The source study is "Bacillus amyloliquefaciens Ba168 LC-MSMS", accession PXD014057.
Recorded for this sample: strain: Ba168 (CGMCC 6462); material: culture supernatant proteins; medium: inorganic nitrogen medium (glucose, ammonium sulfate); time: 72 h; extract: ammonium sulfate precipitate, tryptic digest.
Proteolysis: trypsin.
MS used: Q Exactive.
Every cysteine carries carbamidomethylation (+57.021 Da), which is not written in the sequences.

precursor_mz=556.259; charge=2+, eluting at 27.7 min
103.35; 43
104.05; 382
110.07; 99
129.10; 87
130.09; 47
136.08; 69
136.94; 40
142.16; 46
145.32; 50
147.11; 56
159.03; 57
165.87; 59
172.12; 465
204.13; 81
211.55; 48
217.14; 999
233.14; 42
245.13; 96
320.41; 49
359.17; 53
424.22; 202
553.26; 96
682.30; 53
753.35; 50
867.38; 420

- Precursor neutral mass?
  1110.503 Da, obtained as 2 × (m/z − 1.00728).

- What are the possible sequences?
  MINAEEGYGK - 99%

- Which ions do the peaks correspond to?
    217.14 a2
  867.38 y8
  104.05 Imm-M
  424.22 y4
  553.26 y5
  245.13 b2
  129.10 y1-H2O
  204.13 y2
  136.08 Imm-Y
  147.11 y1
  682.30 y6
  359.17 b3
  753.35 y7
  130.09 y1-NH3

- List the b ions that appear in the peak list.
  b2 and b3.

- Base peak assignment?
  The peak at m/z 217.14 is a2: the first 2 residues (MI), charge 1+, minus CO.